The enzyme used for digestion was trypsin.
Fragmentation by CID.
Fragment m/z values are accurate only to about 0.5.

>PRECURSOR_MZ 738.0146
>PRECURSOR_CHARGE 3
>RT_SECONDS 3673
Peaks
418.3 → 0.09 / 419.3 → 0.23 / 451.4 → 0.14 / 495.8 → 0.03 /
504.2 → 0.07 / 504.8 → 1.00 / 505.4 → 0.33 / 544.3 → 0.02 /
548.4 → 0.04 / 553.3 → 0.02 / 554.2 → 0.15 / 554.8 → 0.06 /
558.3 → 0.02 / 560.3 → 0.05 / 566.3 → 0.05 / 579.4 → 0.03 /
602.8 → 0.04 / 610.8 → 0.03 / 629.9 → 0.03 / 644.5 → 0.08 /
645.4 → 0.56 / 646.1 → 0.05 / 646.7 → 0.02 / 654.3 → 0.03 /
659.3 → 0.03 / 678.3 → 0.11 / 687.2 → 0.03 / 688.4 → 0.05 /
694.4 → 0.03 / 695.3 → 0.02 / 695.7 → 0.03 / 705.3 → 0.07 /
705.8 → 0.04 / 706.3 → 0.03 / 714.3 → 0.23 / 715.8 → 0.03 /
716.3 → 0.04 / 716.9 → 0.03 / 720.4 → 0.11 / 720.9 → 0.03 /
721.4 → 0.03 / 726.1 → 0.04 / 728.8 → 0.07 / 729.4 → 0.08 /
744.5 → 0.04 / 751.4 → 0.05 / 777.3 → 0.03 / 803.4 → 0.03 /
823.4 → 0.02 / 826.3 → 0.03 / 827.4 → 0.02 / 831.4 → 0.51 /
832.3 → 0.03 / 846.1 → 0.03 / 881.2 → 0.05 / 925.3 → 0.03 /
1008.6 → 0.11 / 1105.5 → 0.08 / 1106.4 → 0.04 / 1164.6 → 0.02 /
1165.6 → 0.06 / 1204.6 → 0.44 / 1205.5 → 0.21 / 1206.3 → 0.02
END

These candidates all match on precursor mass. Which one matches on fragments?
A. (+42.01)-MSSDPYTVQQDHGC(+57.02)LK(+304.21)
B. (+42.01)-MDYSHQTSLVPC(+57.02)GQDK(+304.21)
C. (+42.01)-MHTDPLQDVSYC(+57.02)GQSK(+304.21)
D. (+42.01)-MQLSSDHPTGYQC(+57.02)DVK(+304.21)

Final answer: B, (+42.01)-MDYSHQTSLVPC(+57.02)GQDK(+304.21).

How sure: confident
Peak annotations: 504.8 is y6++; 645.4 is y9-H2O++; 1204.6 is b10; 1205.5 is b10 isotope; 554.2 is y7++; 451.4 is y1; 1008.6 is y6; 1105.5 is b9; 751.4 is y4; 1106.4 is b9 isotope; 602.8 is b10++; 694.4 is y3; 654.3 is y9++